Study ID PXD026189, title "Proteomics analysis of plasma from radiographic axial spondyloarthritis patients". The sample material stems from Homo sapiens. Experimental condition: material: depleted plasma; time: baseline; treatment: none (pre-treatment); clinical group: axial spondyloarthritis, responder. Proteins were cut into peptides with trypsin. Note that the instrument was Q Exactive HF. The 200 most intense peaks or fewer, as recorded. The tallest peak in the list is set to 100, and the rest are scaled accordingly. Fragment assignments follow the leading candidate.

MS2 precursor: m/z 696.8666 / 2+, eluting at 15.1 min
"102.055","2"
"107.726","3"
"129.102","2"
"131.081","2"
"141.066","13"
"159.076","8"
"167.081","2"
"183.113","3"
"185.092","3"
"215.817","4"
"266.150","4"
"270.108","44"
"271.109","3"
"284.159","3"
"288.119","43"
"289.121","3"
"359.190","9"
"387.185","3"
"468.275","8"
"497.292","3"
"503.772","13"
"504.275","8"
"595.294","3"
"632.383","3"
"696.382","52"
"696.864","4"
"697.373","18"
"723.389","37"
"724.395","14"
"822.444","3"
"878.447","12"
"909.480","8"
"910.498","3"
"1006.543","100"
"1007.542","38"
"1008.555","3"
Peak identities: 497.292 y4; 723.389 y6; 822.444 y7; 909.480 y8; 1006.543 y9; 503.772 y9^2; 159.076 b2; 288.119 b3; 387.185 b4; 129.102 y1-H2O; 141.066 b2-H2O; 270.108 b3-H2O; 131.081 a2; 359.190 a4; 696.864 p^2; 167.081 internal PS-H2O; 185.092 internal PS; 266.150 internal VPS-H2O; 284.159 internal VPS; 102.055 Imm-E; 271.109 b3-H2O isotope; 289.121 b3 isotope; 504.275 y9^2 isotope; 724.395 y6 isotope; 1007.542 y9 isotope
Best candidate: GTEVPSVPEHGRK [firm]
PTMs: none
Molecular formula: C59H97N19O20
Theoretical neutral mass: 1391.7157 Da
Precursor mass error: +2.1 ppm
Share of listed intensity explained: 77%
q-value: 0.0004
Protein: Alpha-2-macroglobulin (A2M, P01023)
Precursor neutral mass: 1391.719 Da